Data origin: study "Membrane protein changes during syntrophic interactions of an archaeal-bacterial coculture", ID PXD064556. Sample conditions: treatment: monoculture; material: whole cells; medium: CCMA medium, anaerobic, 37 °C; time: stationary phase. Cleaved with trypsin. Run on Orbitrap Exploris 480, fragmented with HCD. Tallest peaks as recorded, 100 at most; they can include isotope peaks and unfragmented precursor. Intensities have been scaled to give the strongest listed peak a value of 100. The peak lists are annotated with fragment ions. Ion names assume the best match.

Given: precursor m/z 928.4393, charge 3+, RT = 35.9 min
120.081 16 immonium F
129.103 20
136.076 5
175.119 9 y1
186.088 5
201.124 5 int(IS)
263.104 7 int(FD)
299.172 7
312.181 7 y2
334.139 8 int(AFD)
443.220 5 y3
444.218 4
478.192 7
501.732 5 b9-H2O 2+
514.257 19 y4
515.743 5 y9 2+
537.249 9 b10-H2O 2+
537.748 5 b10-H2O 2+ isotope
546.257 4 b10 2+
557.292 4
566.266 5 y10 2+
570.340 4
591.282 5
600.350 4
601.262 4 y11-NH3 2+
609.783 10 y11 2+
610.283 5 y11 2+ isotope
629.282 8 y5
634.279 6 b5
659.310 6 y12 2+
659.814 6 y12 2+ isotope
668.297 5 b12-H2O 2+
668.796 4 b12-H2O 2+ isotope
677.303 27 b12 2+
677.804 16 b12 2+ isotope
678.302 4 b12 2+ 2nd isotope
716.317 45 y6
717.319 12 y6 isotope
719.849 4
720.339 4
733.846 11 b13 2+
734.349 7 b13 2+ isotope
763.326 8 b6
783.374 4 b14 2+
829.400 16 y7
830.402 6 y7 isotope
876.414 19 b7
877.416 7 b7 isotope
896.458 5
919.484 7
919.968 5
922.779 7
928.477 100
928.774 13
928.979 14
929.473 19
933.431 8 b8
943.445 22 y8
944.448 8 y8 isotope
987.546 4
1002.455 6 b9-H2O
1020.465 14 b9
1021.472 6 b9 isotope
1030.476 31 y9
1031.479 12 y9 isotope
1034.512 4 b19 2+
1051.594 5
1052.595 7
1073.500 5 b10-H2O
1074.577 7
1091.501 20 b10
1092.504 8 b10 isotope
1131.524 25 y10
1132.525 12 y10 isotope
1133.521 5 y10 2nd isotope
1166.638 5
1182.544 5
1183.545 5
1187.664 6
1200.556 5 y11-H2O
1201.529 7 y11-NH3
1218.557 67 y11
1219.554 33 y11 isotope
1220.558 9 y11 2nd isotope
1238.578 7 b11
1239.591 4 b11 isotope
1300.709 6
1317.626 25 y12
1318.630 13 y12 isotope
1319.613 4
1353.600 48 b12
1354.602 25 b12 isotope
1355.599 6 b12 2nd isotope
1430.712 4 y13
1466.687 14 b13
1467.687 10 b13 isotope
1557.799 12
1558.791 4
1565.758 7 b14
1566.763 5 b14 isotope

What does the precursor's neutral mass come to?
2782.296 Da [(m/z − 1.00728) × 3].

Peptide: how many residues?
The peptide has 25 residues.

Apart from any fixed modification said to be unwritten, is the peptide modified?
Modifications to report: none.

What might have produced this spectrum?
KFNEDELGSAFDIVSTSNISDAMHR (prob. 99%)

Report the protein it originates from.
Orotidine 5'-phosphate decarboxylase (MMP1270, Q6LXS8, Methanococcus maripaludis), residues 228 to 252.

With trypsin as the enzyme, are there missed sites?
Yes: after K1 (1 in all).

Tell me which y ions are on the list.
y1, y2, y3, y4, y5, y6, y7, y8, y9, y10, y11, y12 and y13.